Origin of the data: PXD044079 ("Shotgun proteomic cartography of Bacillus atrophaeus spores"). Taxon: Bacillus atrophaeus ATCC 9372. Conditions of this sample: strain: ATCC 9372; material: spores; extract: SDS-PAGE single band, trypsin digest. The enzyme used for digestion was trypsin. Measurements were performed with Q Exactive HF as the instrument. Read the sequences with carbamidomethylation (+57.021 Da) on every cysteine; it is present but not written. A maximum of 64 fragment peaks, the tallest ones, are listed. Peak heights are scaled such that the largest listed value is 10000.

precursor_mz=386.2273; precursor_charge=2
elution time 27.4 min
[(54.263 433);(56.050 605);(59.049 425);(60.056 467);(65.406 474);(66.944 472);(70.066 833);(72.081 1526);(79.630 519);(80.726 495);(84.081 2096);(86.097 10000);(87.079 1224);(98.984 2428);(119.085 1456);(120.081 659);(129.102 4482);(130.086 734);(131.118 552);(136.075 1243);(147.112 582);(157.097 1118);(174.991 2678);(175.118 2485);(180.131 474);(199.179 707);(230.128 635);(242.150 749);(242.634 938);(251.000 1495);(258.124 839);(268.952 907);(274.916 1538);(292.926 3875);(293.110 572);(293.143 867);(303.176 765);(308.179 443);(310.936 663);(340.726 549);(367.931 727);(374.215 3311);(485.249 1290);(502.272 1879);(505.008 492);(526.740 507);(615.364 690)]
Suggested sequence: GVIQAAGR (99%)
Molecular formula: C32H58N12O10; Precursor mass error: +0.2 ppm; Bonds covered: 5 of 7; From protein: Spore coat protein GerQ (BATR1942_16855, A0ABM5M289); Residues: 132-139; Neutral mass: 770.440 Da
Ions assigned:
m/z 72.081: imm(V)
m/z 86.097: imm(L/I)
m/z 129.102: a2
m/z 157.097: b2
m/z 175.118: y1
m/z 242.150: int. IQ
m/z 303.176: y3
m/z 308.179: y6++
m/z 374.215: y4
m/z 485.249: y5-NH3
m/z 502.272: y5